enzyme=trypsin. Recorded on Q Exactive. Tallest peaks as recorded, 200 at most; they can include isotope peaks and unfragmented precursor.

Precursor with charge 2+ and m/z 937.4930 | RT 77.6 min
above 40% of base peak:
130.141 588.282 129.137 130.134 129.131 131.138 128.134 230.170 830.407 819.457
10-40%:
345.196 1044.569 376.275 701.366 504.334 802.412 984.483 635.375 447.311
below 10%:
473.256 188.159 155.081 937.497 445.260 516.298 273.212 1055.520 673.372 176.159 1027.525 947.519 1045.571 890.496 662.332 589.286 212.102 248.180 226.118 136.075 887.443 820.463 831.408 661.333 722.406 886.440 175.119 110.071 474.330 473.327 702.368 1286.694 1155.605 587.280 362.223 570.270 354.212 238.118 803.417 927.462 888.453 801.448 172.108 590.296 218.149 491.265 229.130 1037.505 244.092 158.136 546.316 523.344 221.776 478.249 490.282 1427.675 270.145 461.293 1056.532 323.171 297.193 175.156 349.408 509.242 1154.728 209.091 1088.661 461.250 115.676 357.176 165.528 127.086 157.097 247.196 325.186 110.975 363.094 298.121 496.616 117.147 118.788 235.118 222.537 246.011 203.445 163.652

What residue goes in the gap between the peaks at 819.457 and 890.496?
The peaks are 71.039 apart, matching alanine (A) with residue mass 71.037.

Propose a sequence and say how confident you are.
(+229.16)-DQDLEPGAPSMGAK(+229.16)
Confidence: 99%
Other possibilities: none

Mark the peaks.
127.086: int(PG-CO), 128.134: reporter, 129.131: reporter, 129.137: reporter, 130.134: reporter, 130.141: reporter, 131.138: reporter, 155.081: int(PG), 226.118: int(PGA), 230.170: tag ion, 244.092: int(QD), 323.171: int(PGAP), 345.196: b1, 357.176: int(QDL), 376.275: y1, 445.260: a2, 447.311: y2, 473.256: b2, 504.334: y3, 570.270: b3-H2O, 588.282: b3, 589.286: b3 iso1, 635.375: y4, 673.372: a4, 701.366: b4, 702.368: b4 iso1, 722.406: y5, 801.448: y6-H2O, 802.412: a5, 803.417: a5 iso1, 819.457: y6, 820.463: y6 iso1, 830.407: b5, 831.408: b5 iso1, 890.496: y7, 927.462: b6, 947.519: y8, 984.483: b7, 1027.525: a8, 1037.505: b8-H2O, 1044.569: y9, 1045.571: y9 iso1, 1055.520: b8, 1056.532: b8 iso1, 1155.605: y10-H2O, 1286.694: y11, 1427.675: b12

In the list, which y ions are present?
y1, y2, y3, y4, y5, y6, y7, y8, y9 and y11.